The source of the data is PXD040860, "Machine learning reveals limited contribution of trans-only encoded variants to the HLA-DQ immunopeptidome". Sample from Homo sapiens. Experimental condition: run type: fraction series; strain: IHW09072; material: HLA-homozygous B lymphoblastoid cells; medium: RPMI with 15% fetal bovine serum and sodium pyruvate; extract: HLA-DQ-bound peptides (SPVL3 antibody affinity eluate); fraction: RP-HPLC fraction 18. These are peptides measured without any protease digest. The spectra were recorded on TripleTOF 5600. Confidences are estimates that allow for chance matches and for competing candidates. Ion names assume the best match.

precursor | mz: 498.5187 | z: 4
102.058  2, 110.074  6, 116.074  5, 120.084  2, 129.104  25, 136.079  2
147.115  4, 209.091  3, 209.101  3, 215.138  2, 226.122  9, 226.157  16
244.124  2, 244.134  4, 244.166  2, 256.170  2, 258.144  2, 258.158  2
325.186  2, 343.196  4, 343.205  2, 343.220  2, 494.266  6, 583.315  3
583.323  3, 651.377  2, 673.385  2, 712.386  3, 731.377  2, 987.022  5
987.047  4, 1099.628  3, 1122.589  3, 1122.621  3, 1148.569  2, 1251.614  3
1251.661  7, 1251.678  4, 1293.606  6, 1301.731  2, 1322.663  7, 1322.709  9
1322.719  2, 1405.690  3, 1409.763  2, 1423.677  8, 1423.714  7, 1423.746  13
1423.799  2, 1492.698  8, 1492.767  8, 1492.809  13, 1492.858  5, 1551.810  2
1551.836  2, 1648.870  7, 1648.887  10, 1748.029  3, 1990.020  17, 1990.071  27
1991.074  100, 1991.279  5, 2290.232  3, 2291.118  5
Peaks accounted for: imm(E) = 102.058; y1-18 = 129.104; y1 = 147.115; y4-17^2 = 209.101; b2-18 = 226.122; b2 = 244.134; y2-18 = 258.144; b3-18 = 325.186; b3 = 343.196; prec-17^4 = 494.266; y16^3 = 583.315; b6-18 = 651.377; y10 = 1122.589; y11 = 1251.614; y12 = 1322.663; y13-18 = 1405.690; y13 = 1423.714; y14 = 1551.810; y15 = 1648.870; prec = 1991.074
Putative peptide: DKVPKTAENFRALSTGEK
P(correct): 0.90
PTMs: none; Formula: C86H143N25O29; Theoretical neutral mass: 1990.0484 Da; Error: -1.3 ppm; Cleavages seen: 8 of 17; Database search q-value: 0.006; From protein: Peptidyl-prolyl cis-trans isomerase A (PPIA, P62937); Location: 27-44; Observed mass: 1990.046 Da; Stretches of unproven order: D1-K2, N9-E17